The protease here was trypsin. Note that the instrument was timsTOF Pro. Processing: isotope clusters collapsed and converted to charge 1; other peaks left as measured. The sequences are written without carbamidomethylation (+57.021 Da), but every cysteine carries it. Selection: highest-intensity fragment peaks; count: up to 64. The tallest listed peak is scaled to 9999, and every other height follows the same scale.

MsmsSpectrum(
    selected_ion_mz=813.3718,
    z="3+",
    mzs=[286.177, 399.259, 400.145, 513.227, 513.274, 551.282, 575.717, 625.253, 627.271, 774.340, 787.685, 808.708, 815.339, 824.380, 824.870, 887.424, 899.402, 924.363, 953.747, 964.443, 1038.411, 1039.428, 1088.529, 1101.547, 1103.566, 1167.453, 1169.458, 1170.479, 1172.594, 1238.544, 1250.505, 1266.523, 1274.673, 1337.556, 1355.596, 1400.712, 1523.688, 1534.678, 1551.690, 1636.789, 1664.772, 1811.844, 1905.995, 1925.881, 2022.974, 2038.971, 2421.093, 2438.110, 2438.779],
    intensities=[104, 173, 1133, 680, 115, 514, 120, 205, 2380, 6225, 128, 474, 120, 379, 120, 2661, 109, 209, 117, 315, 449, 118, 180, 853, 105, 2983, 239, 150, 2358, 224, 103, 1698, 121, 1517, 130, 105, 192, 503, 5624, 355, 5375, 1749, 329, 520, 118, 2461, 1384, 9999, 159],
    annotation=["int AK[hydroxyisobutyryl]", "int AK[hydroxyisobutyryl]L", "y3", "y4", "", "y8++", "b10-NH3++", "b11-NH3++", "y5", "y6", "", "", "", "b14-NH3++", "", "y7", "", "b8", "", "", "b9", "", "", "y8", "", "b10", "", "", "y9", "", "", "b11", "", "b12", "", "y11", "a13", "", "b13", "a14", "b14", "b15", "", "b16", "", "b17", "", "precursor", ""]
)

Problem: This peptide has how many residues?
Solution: 20 residues.

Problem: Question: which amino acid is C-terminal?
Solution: D, aspartate.

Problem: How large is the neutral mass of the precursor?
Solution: First m/z − 1.00728, then × 3: 2437.094 Da.

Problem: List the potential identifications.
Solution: DGEQHEDLNEVAK[hydroxyisobutyryl]LFNIHED
Conf.: probable

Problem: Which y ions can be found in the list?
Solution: y3, y4, y5, y6, y7, y8, y9 and y11.

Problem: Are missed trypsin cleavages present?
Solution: Zero.